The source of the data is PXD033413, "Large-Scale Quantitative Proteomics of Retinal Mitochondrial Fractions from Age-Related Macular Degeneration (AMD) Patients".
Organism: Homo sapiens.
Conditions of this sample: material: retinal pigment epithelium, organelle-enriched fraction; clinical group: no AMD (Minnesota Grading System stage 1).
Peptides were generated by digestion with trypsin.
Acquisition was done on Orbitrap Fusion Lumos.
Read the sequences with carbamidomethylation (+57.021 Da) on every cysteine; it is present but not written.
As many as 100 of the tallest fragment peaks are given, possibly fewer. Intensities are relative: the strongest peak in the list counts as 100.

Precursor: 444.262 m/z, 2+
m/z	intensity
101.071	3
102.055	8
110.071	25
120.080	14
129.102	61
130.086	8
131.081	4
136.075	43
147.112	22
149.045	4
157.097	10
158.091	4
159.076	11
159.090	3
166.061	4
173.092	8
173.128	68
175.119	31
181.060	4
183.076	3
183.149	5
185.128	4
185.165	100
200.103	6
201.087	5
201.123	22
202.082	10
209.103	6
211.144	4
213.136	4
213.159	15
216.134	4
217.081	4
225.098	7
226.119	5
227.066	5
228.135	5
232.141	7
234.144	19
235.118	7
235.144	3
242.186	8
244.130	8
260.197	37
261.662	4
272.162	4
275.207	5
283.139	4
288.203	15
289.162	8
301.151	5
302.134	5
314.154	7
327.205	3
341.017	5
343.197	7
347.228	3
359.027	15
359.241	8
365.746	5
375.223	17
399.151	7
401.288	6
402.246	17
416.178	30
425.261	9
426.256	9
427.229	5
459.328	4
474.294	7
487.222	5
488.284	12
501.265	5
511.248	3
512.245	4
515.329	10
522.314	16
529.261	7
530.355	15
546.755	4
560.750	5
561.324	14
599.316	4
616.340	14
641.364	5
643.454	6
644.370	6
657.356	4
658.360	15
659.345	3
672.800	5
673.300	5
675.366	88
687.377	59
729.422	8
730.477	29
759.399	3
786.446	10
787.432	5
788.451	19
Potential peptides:
* VINSVDIK 99%
Mods: none
Elemental formula: C39H70N10O13
Theoretical neutral mass: 886.5124 Da
Explained intensity: 36%
Observed mass: 886.509 Da
Annotation: 129.102 (y1-H2O), 130.086 (y1-NH3), 147.112 (y1), 185.165 (a2), 213.159 (b2), 242.186 (y2-H2O), 260.197 (y2), 272.162 (y5-H2O++), 283.139 (internal NSV-H2O), 301.151 (internal NSV), 302.134 (internal SVD), 327.205 (b3), 375.223 (y3), 416.178 (internal NSVD), 474.294 (y4), 561.324 (y5), 657.356 (y6-H2O), 675.366 (y6), 788.451 (y7)